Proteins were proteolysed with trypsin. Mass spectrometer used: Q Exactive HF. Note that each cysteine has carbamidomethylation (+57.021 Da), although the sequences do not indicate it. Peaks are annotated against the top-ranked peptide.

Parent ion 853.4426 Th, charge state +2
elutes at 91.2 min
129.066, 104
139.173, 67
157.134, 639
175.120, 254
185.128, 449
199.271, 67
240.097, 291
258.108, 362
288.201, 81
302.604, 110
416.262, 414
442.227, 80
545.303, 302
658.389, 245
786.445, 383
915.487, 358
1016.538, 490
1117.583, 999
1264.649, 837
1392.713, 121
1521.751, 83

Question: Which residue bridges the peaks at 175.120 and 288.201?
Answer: The interval measures 113.081 and matches leucine or isoleucine (L/I), residue mass 113.084.

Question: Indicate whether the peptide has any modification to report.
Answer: No, there is none to report.

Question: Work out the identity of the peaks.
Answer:
m/z 129.066: internal GA
m/z 157.134: a2+
m/z 175.120: y1+
m/z 185.128: b2+
m/z 240.097: internal EQ-H2O
m/z 258.108: internal EQ
m/z 288.201: y2+
m/z 416.262: y4+
m/z 442.227: b4+
m/z 545.303: y5+
m/z 658.389: y6+
m/z 786.445: y7+
m/z 915.487: y8+
m/z 1016.538: y9+
m/z 1117.583: y10+
m/z 1264.649: y11+
m/z 1392.713: y12+
m/z 1521.751: y13+

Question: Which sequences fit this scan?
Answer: AIEQFTTEQLEGALR (0.99)

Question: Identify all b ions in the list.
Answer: b2 and b4.

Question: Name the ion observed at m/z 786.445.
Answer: The m/z 786.445 peak is y7+, meaning the last 7 residues (QLEGALR), charge 1+.